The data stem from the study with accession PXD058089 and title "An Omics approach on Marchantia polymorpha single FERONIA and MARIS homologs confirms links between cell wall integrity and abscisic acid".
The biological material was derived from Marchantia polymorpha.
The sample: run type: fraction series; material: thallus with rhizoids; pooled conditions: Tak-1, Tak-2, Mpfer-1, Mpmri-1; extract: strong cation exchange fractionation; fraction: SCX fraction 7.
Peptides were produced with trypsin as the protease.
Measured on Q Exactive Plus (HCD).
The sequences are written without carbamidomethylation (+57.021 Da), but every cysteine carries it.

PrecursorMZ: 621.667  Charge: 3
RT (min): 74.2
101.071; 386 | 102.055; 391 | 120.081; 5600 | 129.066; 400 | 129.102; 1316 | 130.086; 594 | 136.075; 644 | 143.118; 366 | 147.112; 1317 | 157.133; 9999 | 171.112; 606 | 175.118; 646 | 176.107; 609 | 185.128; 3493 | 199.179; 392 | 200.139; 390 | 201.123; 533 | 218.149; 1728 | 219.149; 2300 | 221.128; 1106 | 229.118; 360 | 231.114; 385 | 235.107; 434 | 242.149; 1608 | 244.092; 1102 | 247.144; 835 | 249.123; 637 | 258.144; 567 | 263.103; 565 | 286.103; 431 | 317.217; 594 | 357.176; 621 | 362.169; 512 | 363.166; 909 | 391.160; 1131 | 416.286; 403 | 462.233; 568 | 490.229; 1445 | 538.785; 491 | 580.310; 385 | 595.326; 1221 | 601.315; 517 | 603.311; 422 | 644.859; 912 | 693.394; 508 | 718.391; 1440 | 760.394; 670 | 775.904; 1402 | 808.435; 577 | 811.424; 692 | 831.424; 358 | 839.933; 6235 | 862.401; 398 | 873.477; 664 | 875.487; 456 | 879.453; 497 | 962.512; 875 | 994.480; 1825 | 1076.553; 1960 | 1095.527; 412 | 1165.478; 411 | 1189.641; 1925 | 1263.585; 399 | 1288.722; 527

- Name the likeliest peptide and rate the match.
  ALGADFVINSSKEDVVAK
Estimated confidence: 0.99

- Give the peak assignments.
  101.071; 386 [GA-CO internal] | 102.055; 391 [immonium E] | 120.081; 5600 [immonium F] | 129.066; 400 [GA internal] | 129.102; 1316 [y1-H2O] | 130.086; 594 [y1-NH3] | 136.075; 644 [unknown] | 143.118; 366 [LG-CO internal] | 147.112; 1317 [y1] | 157.133; 9999 [a2] | 171.112; 606 [LG internal] | 175.118; 646 [unknown] | 176.107; 609 [unknown] | 185.128; 3493 [b2] | 199.179; 392 [unknown] | 200.139; 390 [y2-H2O] | 201.123; 533 [y2-NH3] | 218.149; 1728 [y2] | 219.149; 2300 [FV-CO internal] | 221.128; 1106 [unknown] | 229.118; 360 [unknown] | 231.114; 385 [unknown] | 235.107; 434 [DF-CO internal] | 242.149; 1608 [b3] | 244.092; 1102 [GAD internal] | 247.144; 835 [FV internal] | 249.123; 637 [unknown] | 258.144; 567 [KE internal] | 263.103; 565 [DF internal] | 286.103; 431 [unknown] | 317.217; 594 [y3] | 357.176; 621 [LGAD internal] | 362.169; 512 [DFV internal] | 363.166; 909 [unknown] | 391.160; 1131 [GADF internal] | 416.286; 403 [y4] | 462.233; 568 [unknown] | 490.229; 1445 [unknown] | 538.785; 491 [y10^2] | 580.310; 385 [unknown] | 595.326; 1221 [y11^2] | 601.315; 517 [unknown] | 603.311; 422 [unknown] | 644.859; 912 [y12^2] | 693.394; 508 [unknown] | 718.391; 1440 [y13^2] | 760.394; 670 [unknown] | 775.904; 1402 [y14^2] | 808.435; 577 [unknown] | 811.424; 692 [y15^2] | 831.424; 358 [y16-NH3^2] | 839.933; 6235 [y16^2] | 862.401; 398 [unknown] | 873.477; 664 [unknown] | 875.487; 456 [y8] | 879.453; 497 [unknown] | 962.512; 875 [y9] | 994.480; 1825 [unknown] | 1076.553; 1960 [y10] | 1095.527; 412 [unknown] | 1165.478; 411 [unknown] | 1189.641; 1925 [y11] | 1263.585; 399 [unknown] | 1288.722; 527 [unknown]

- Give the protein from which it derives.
  Enoyl reductase (ER) domain-containing protein (AXG93_3545s1310, A0A176VXU2), residues 205 to 222.

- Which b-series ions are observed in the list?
  b2 and b3.

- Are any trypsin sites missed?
  Number missed: 1, directly after K12.

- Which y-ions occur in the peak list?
  y1, y2, y3, y4, y8, y9, y10, y11, y12, y13, y14, y15 and y16.